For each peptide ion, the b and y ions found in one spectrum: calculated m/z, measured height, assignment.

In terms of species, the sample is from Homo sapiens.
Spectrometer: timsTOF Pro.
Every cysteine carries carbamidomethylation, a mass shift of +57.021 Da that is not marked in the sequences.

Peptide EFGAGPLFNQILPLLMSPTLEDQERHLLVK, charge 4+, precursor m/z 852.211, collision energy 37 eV
- 246.181;852 "y2"
- 405.177;895 "b4"
- 672.335;642 "b7"
- 765.509;621 "y6"
- 789.436;979 "y13 2+"
- 819.404;537 "b8"
- 832.952;600 "y14 2+"
- 898.472;421 "y15 2+"
- 933.446;621 "b9"
- 955.014;800 "y16 2+"
- 1011.556;958 "y17 2+"
- 1022.611;790 "y8"
- 1060.083;105 "y18 2+"
- 1061.505;1000 "b10"
- 1116.625;821 "y19 2+"
- 1174.589;379 "b11"
- 1287.673;442 "b12"

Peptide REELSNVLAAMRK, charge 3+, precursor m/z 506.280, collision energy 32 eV
- 286.151;640 "b2"
- 415.194;537 "b3"
- 434.254;329 "y3"
- 505.292;482 "y4"
- 528.278;610 "b4"
- 576.329;1000 "y5"
- 615.310;451 "b5"
- 689.413;469 "y6"
- 729.353;878 "b6"
- 788.481;476 "y7"
- 828.421;342 "b7"

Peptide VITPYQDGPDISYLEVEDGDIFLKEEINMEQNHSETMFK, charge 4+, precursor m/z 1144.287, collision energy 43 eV
- 314.207;649 "b3"
- 702.382;489 "b6"
- 817.409;358 "b7"
- 879.403;511 "y7"
- 1128.027;1000 "y18 2+"
- 1563.226;197 "y26 2+"
- 1688.273;66 "y28 2+"

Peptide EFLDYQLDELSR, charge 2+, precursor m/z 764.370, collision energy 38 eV
- 277.118;727 "b2"
- 504.278;1000 "y4"
- 505.229;672 "b4"
- 619.305;570 "y5"
- 668.293;742 "b5"
- 732.389;469 "y6"
- 860.447;711 "y7"
- 1023.511;461 "y8"
- 1138.537;211 "y9"
- 1153.505;305 "b9"
- 1251.622;352 "y10"